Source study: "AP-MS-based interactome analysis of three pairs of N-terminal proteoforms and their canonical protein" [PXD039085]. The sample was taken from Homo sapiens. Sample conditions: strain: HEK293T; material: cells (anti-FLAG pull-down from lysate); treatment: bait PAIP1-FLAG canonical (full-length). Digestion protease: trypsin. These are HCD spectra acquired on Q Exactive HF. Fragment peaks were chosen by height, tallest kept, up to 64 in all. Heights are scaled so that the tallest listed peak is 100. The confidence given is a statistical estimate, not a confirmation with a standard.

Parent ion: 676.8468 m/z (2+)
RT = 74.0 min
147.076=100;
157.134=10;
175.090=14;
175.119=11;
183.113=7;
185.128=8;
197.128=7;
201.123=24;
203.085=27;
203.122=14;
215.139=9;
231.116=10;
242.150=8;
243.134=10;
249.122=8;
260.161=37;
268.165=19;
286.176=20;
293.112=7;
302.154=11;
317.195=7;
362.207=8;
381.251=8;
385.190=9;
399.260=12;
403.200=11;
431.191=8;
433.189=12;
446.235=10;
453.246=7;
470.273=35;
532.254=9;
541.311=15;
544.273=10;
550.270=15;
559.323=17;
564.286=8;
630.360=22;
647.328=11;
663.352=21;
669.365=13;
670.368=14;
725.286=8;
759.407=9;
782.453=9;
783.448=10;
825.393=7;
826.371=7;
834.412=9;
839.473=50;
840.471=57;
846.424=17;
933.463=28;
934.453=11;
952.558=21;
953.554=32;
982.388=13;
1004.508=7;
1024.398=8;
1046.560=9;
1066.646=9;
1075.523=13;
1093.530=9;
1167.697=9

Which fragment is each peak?
147.08 -> y1, 175.09 -> a2, 203.09 -> b2, 242.15 -> y2-H2O, 243.13 -> y2-NH3, 260.16 -> y2, 268.17 -> internal-TAI-H2O, 286.18 -> internal-TAI, 302.15 -> b3, 362.21 -> internal-TFI, 385.19 -> b4-H2O, 403.20 -> b4, 532.25 -> b5-H2O, 550.27 -> b5, 663.35 -> b6, 834.41 -> b8, 933.46 -> y9-NH3, 1075.52 -> b11-H2O, 1093.53 -> b11

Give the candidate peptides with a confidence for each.
MAVTFIGNSTAIQ
Probability correct: 99%

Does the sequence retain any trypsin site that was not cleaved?
No site was missed.